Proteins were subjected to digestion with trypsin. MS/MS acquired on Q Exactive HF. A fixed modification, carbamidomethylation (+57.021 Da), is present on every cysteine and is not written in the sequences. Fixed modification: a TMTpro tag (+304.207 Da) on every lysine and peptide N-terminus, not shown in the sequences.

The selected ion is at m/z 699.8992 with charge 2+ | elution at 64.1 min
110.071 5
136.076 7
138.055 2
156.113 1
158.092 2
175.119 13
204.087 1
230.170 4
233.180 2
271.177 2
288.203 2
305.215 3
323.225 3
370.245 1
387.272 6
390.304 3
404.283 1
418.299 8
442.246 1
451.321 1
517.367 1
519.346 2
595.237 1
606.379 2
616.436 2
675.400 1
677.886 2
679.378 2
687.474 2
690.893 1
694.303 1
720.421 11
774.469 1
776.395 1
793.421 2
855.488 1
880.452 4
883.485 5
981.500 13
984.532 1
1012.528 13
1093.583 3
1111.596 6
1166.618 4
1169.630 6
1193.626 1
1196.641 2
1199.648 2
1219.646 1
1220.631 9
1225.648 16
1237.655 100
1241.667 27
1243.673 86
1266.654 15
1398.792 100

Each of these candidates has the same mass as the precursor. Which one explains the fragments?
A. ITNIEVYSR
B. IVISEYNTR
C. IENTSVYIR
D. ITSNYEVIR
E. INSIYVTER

Which one? D, ITSNYEVIR. For the b and y ions, the match counts are 5 for A, 4 for B, 5 for C, 14 for D and 3 for E.

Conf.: 0.99
Peak assignments:
| m/z | ion |
|---|---|
| 1398.79 | parent |
| 175.12 | y1 |
| 981.50 | y8 |
| 1012.53 | b6 |
| 720.42 | b4 |
| 418.30 | b1 |
| 136.08 | immonium Y |
| 387.27 | y3 |
| 1111.60 | b7 |
| 883.49 | b5 |
| 880.45 | y7 |
| 305.22 | tag ion |
| 1093.58 | b7-H2O |
| 390.30 | a1 |
| 519.35 | b2 |
| 271.18 | y2-NH3 |
| 679.38 | y5 |
| 288.20 | y2 |
| 793.42 | y6 |
| 606.38 | b3 |
| 158.09 | y1-NH3 |
| 776.40 | y6-NH3 |
| 984.53 | a6 |
| 690.89 | parent-H2O^2 |
| 370.25 | y3-NH3 |
| 855.49 | a5 |